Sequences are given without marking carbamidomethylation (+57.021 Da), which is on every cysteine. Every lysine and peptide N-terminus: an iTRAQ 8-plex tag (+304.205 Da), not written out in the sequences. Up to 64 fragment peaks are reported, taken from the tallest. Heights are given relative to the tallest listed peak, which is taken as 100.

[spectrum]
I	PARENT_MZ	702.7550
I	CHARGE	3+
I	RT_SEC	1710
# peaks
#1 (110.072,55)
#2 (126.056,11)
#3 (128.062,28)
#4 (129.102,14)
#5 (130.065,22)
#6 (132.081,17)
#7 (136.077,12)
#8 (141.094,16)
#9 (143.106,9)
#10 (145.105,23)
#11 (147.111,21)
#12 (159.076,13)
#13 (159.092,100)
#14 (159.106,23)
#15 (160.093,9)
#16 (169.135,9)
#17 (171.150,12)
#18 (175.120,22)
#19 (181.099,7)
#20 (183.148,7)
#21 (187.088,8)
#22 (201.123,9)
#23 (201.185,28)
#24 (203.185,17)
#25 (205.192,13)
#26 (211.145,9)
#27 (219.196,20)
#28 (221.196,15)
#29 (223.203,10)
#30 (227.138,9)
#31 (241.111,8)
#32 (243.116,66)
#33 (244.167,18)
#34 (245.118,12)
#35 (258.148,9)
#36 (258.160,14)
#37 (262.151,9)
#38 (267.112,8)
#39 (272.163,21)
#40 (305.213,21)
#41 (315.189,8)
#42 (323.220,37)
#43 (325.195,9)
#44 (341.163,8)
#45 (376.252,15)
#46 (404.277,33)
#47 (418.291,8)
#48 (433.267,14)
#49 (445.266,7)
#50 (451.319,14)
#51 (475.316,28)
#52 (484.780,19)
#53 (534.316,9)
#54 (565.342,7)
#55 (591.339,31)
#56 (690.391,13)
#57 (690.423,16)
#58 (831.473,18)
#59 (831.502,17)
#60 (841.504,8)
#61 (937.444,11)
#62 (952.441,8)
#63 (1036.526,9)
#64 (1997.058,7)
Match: QIGVEHVVVYINK (0.90)
Mods: only the fixed ones
Calculated monoisotopic mass: 2105.2458 Da
Precursor error: -1.3 ppm
Bond coverage: 6 of 12
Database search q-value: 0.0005
From protein: Elongation factor Tu (TUFM, A0ABI7Z494)
Taxon: Felis catus
Measured neutral mass: 2105.243 Da
Identified fragments:
ion	m/z
imm H	110.072
imm Y	136.077
whole tag	305.213
b(1)	433.267
y(1)	451.319
b(6)++	484.780
b(7)++	534.316
b(5)	831.473
y(4)	841.504

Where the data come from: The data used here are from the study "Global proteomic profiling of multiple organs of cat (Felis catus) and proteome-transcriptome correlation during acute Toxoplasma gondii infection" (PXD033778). The sample was prepared from Felis catus. Digestion enzyme: trypsin. Acquired on TripleTOF 5600.